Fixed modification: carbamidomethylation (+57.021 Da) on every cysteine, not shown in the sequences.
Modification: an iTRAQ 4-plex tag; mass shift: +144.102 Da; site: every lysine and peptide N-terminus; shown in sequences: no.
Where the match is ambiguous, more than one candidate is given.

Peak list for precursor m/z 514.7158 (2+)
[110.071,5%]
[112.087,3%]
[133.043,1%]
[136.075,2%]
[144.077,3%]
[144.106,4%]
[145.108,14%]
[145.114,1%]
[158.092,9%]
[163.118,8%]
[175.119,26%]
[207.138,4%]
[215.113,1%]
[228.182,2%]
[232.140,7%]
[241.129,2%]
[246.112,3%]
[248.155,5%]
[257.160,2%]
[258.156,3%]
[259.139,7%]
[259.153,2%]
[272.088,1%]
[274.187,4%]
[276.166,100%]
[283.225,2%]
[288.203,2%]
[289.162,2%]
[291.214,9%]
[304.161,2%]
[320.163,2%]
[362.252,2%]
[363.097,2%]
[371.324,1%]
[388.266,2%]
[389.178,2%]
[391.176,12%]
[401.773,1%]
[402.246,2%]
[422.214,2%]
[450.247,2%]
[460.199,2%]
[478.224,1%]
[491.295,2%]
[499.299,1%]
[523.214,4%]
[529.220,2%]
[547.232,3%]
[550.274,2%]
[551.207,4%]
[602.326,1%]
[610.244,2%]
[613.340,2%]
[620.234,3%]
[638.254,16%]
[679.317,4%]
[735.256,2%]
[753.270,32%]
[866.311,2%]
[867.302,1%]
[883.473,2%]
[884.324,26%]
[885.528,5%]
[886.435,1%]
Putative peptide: MDCSDTR (80%)
Fragment matches: 276.166: y2, 753.270: b5, 175.119: y1, 638.254: y5, 145.108: tag ion, 391.176: b2, 158.092: y1-NH3, 259.139: y2-NH3, 248.155: a1, 523.214: a3, 551.207: b3, 112.087: immonium R-NH3, 620.234: b4-H2O, 258.156: y2-H2O, 735.256: b5-H2O, 363.097: DCS internal, 478.224: y4, 133.043: immonium C(cam)

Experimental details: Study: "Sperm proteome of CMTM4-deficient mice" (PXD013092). organism=Mus musculus. Recorded for this sample: material: sperm; itraq mix: Cmtm4 knockout and wild type. Protease used: trypsin. Which instrument? Q Exactive.